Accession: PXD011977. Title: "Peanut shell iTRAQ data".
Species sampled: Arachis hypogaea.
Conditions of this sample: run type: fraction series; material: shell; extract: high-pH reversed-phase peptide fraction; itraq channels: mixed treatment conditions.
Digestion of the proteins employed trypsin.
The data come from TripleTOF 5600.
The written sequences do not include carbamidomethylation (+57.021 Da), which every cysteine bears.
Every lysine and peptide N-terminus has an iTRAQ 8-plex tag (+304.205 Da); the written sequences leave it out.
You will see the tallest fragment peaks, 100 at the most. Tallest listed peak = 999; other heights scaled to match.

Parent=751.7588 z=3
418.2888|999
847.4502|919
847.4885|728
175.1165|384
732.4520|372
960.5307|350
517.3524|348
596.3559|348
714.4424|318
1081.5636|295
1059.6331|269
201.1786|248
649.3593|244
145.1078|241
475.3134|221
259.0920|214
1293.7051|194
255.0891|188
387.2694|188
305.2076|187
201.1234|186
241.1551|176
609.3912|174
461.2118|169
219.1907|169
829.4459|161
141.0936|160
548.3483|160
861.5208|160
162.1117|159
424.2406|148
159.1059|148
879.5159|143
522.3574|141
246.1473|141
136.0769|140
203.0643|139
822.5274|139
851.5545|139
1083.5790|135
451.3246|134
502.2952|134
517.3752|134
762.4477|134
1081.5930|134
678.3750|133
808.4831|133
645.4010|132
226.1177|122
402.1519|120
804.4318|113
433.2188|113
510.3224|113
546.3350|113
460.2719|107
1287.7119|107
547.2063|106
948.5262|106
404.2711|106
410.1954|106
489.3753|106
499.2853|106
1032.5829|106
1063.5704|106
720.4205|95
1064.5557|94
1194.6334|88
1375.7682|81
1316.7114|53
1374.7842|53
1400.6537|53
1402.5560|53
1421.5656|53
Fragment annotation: {"175.1165": "y1", "387.2694": "y3", "502.2952": "y4", "649.3593": "y5", "847.4502": "y7", "424.2406": "y7²⁺", "960.5307": "y8", "1059.6331": "y9", "1287.7119": "y11", "1374.7842": "y12", "418.2888": "b1", "517.3752": "b2", "732.4520": "b4", "879.5159": "b5", "1081.5930": "b7", "1293.7051": "b9", "829.4459": "y7-H2O", "714.4424": "b4-H2O", "861.5208": "b5-H2O", "948.5262": "b6-H2O", "1063.5704": "b7-H2O", "1064.5557": "b7-NH3", "489.3753": "a2"}
Ranking:
1) LVQSFSN(deam)LVIPTFDVLR - near certain, 98%
Molecular formula: C98[13C]7H169N24[15N]O29
Monoisotopic mass: 2252.2723 Da
Matched intensity: 42%
Bond coverage: 13 of 16
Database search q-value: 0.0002
Source protein: Patatin (Ahy_Scaffold1g107416, A0A444WVN5)
Residues: 137-153
Species: Arachis hypogaea
Precursor neutral mass: 2252.255 Da
Residues the ladder does not order: Q3-S4, P11-T12, V15-L16